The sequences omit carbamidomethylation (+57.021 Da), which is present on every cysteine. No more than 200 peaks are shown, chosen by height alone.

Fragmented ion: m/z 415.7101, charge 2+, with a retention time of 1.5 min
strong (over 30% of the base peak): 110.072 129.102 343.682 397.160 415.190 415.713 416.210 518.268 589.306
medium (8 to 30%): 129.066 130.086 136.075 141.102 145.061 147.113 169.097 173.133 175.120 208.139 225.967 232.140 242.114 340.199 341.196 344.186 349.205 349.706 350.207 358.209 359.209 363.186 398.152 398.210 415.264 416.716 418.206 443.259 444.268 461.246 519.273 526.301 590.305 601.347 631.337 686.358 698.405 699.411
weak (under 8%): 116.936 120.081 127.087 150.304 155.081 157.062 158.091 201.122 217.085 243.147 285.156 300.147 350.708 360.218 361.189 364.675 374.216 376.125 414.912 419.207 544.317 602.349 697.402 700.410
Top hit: SGPAGSAGAR
Probability correct: 0.98
Close rivals: none
Chemical formula: C32H55N13O13
Calculated monoisotopic mass: 829.4042 Da
Error: +1.7 ppm
Residues the ladder does not order: S1-G2, A7-A9
Annotated peaks:
  175.120 y1
  374.216 y4
  461.246 y5
  518.268 y6
  589.306 y7
  686.358 y8
  343.682 y8²⁺
  145.061 b2
  242.114 b3
  158.091 y1-NH3
  363.186 y9-H2O²⁺
  415.713 p²⁺
  344.186 y8²⁺ isotope
  519.273 y6 isotope
  590.305 y7 isotope

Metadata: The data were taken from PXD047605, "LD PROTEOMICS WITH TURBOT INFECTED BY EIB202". Sampled organism(s): Scophthalmus maximus. Sample details: material: liver lipid droplets; time: 48 hours post-injection; treatment: PBS injection (control). Enzymatic digestion was performed using trypsin. The peptide ions were fragmented by HCD; the mass spectrometer was Q Exactive HF.